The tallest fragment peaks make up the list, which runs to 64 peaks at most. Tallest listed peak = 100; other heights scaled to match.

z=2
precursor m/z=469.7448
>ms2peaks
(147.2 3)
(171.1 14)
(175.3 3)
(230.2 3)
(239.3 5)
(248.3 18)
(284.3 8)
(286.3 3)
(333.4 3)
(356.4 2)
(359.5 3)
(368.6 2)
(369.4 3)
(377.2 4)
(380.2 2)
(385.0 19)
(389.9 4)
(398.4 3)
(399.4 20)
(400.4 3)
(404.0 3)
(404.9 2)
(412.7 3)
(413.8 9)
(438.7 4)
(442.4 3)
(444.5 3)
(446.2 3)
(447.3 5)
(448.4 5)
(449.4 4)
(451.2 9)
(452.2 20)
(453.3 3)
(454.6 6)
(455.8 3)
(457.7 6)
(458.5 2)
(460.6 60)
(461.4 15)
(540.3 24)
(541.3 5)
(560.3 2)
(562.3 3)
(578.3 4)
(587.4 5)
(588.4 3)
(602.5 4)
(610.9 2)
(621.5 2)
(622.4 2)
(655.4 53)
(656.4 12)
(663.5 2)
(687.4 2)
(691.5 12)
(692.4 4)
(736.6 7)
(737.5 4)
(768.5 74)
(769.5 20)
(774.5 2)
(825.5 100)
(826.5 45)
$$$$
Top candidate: IGLDYETK
Probability: 0.50
Also possible: LGLDYETK, probability 0.50
Measured neutral mass: 937.475 Da
Marked peaks (top candidate): [(147.2, "y1"), (248.3, "y2"), (540.3, "y4"), (655.4, "y5"), (768.5, "y6"), (385.0, "y6^2"), (825.5, "y7"), (171.1, "b2"), (284.3, "b3"), (399.4, "b4"), (562.3, "b5"), (691.5, "b6"), (230.2, "y2-18"), (774.5, "b7-18"), (460.6, "precursor-18^2"), (400.4, "b4 isotope"), (541.3, "y4 isotope"), (656.4, "y5 isotope"), (692.4, "b6 isotope"), (769.5, "y6 isotope"), (826.5, "y7 isotope")]

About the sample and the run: Species in the dataset: Bathymodiolus thermophilus and Bathymodiolus azoricus. The sample: material: gill tissue. Proteolytic enzyme: trypsin. MS2 resolution: low (0.5 m/z tolerance).